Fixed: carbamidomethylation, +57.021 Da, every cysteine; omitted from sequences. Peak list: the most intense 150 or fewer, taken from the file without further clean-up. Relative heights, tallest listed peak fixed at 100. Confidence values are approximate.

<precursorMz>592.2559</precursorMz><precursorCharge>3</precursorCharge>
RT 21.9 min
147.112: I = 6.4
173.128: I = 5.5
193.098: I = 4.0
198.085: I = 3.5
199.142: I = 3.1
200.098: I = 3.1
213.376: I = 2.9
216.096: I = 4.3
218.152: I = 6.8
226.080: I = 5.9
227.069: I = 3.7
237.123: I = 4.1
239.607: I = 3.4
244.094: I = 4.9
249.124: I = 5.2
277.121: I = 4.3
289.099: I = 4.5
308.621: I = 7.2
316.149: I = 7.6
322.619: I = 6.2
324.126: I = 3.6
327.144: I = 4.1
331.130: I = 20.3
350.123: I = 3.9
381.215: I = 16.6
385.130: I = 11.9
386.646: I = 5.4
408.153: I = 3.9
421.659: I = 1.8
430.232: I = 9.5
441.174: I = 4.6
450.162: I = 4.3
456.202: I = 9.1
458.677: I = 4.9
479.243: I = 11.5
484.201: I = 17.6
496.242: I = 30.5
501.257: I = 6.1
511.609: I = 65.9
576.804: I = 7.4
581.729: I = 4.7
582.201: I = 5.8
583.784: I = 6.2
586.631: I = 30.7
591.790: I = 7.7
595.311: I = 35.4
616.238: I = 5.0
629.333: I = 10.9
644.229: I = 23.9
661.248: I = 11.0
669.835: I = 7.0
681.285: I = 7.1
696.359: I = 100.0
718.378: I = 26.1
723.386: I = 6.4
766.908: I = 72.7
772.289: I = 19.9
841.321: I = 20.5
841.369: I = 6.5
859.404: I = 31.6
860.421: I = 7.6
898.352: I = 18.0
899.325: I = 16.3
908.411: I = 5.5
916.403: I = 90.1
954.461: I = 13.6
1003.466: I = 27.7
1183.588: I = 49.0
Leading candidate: CSHVCQSGYTVDYAK (confidence 0.99)
Modifications: only the fixed ones
Chemical formula: C74H111N21O26S2
Calculated monoisotopic mass: 1773.7451 Da
Mass error: +0.5 ppm
Matched intensity: 38%
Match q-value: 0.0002
Protein's organism: Drosophila melanogaster
Residues whose order the peaks leave open: C1-H3, S7-G8
Peaks accounted for: {"147.112": "y1+", "218.152": "y2+", "316.149": "TVD internal", "322.619": "b5++", "381.215": "y3+", "385.130": "b3+", "386.646": "b6++", "450.162": "b8-NH3++", "456.202": "a4+", "458.677": "b8++", "484.201": "b4+", "496.242": "y4+", "581.729": "b10-H2O++", "595.311": "y5+", "616.238": "a5+", "644.229": "b5+", "696.359": "y6+", "772.289": "b6+", "841.321": "b7-H2O+", "899.325": "b8-NH3+", "1003.466": "y9+"}

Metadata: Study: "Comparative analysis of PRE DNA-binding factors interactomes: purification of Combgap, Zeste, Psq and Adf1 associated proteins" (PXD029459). Sample origin: Drosophila melanogaster. Sample details: strain: S2 cells; material: nuclear extract; extract: immunoprecipitation eluate. Protein cleavage by trypsin. Run on Orbitrap Fusion Lumos.